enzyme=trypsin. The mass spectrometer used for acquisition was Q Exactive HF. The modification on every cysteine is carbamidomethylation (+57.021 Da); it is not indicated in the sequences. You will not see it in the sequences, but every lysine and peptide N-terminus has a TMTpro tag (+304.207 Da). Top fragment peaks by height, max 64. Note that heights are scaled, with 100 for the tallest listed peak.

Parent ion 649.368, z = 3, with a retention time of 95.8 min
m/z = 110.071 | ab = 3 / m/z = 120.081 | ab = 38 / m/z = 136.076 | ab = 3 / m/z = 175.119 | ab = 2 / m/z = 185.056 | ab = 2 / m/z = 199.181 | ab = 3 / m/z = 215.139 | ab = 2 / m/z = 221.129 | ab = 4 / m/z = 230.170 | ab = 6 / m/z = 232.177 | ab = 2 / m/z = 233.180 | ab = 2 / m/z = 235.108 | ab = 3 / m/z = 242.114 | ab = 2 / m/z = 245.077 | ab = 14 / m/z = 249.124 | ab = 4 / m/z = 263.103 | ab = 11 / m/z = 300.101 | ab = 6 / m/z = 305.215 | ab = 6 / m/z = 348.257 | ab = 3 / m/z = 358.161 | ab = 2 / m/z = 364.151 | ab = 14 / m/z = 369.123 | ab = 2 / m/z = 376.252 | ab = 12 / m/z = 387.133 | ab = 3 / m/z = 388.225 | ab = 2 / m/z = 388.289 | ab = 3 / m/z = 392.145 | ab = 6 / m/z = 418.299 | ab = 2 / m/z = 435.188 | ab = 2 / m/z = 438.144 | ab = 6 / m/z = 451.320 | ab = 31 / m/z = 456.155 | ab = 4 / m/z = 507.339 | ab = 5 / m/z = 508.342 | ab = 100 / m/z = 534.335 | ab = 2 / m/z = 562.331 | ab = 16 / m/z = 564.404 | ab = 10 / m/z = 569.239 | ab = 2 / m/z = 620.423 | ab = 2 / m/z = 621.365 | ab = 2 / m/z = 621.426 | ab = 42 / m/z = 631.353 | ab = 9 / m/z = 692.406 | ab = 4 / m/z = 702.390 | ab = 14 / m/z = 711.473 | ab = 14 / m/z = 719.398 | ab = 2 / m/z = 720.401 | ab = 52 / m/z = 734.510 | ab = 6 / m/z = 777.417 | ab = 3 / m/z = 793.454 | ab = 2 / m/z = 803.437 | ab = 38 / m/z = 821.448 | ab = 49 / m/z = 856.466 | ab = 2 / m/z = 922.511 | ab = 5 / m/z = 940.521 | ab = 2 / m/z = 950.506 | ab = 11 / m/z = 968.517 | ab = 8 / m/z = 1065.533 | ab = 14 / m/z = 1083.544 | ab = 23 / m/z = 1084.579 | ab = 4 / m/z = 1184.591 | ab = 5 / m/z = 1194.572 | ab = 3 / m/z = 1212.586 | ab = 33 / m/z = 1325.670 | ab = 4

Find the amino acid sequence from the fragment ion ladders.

The precursor at m/z 649.368, charge 3+, has a neutral mass of 1945.082 Da.

y series read C-terminus first; origin at water plus a proton (19.018):
y1 451.320: +432.302 = K(+304.21)
y2 508.342: +57.022 = G
y3 621.426: +113.084 = L/I
y4 734.510: +113.084 = L/I
Gap between the last y ion and the whole peptide (MH+): 1211.58 = an unassigned stretch

Start at 1.007 (a proton) and follow the b series from the N-terminus:
b1 376.252: +375.245 = A with the terminal +304.21
b2 562.331: +186.079 = W
b4 720.401: +158.070 = possibly A + S, or G + T
b5 821.448: +101.047 = T
b6 968.517: +147.069 = F
b7 1083.544: +115.027 = D
b8 1212.586: +129.042 = E
b9 1325.670: +113.084 = L/I
Between the last b ion and the whole peptide (MH+ - H2O): 602.41 = an unassigned stretch

Result: AW{158.070}TFDELLGK, incomplete where a mass is shown. Mass does not tell L from I, so L stands for either.

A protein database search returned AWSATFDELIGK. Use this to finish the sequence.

- SA: calculated 158.069, observed 158.070
Peptide mass: 1945.081 Da (calculated).

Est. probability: 99%
Peaks accounted for: 451.320 = y1, 508.342 = y2, 621.426 = y3, 734.510 = y4, 376.252 = b1, 562.331 = b2, 720.401 = b4, 821.448 = b5, 968.517 = b6, 1083.544 = b7, 1212.586 = b8, 1325.670 = b9, 777.417 = y11-NH3^2, 631.353 = b3-H2O, 702.390 = b4-H2O, 803.437 = b5-H2O, 950.506 = b6-H2O, 1065.533 = b7-H2O, 1194.572 = b8-H2O, 348.257 = a1, 534.335 = a2, 621.365 = a3, 692.406 = a4, 793.454 = a5, 940.521 = a6, 1184.591 = a8, 221.129 = internal TF-CO, 235.108 = internal FD-CO, 245.077 = internal DE, 249.124 = internal TF, 263.103 = internal FD, 358.161 = internal DEL, 364.151 = internal TFD, 392.145 = internal FDE, 435.188 = internal ATFD, 120.081 = F immonium, 305.215 = tag ion